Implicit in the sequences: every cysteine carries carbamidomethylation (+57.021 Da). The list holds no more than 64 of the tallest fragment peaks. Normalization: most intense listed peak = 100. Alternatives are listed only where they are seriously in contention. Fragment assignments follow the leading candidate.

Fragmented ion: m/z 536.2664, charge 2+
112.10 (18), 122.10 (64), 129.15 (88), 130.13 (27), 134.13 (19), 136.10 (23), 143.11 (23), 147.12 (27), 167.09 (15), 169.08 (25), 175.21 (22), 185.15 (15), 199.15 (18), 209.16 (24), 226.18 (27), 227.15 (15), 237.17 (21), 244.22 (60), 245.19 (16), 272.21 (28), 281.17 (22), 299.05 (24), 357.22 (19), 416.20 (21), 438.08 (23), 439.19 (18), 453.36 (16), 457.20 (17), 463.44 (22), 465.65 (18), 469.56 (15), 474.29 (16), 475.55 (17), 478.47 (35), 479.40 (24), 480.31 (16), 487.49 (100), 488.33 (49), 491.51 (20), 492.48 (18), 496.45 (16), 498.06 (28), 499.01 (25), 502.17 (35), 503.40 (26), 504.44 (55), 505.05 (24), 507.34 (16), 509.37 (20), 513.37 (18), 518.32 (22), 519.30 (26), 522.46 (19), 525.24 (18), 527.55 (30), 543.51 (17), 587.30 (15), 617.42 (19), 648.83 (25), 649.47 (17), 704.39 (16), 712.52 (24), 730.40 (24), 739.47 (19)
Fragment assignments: 175.21 = y1 +R | 244.22 = b2 +QD | 504.44 = b4 +FI | 617.42 = b5 +L | 357.22 = y3-H3PO4 | 226.18 = b2-H2O | 712.52 = b6-H2O | 730.40 = b6 or y6-H3PO4 | 487.49 = precursor-H3PO4++ | 527.55 = precursor-H2O++
What it could be:
* QDFILLS(ph)R: probable
Modifications: phosphorylation on S7; Precursor error: +1.9 ppm; Observed mass: 1070.518 Da; Residues whose order the peaks leave open: Q1-D2, F3-I4, L6-S7

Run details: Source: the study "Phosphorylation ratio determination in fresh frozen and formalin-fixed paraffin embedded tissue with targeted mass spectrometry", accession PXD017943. Sample species: Homo sapiens. The instrument used was Orbitrap Fusion Lumos. Fragments were measured at unit resolution, so match them within 0.5 m/z.